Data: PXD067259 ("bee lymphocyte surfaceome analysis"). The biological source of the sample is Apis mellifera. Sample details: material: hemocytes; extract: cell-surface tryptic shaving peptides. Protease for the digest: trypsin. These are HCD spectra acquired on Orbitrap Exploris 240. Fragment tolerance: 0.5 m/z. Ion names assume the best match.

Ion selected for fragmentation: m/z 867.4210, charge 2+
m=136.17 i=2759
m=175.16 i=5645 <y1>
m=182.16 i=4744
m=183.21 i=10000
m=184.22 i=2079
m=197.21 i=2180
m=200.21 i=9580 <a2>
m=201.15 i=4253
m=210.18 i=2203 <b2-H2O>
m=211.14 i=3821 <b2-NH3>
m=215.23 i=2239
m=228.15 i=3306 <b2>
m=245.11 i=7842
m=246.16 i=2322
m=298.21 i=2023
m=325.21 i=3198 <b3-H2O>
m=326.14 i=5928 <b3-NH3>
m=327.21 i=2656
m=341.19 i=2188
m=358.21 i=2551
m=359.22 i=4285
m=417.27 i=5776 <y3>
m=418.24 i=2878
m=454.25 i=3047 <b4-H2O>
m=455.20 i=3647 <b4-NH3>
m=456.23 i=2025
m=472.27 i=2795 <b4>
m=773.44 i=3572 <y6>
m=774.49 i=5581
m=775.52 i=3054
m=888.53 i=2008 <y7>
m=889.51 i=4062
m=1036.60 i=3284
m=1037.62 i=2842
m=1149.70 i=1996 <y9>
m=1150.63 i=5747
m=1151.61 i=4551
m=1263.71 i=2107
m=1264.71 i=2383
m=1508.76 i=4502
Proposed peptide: QVDELNFDIQDLER [99%]
Modified residues: none; Formula: C74H116N20O28; Monoisotopic mass: 1732.8268 Da; Share of listed intensity explained: 37%; Backbone bonds with an ion: 7 of 13; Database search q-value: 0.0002; From protein: Phenoloxidase subunit A3 (406155, A0A8U1BYZ9); Protein positions: 299-312; Organism: Apis mellifera; Residues the ladder does not order: Q1-V2, D3-E4, N6-F7, I9-D11, L12-E13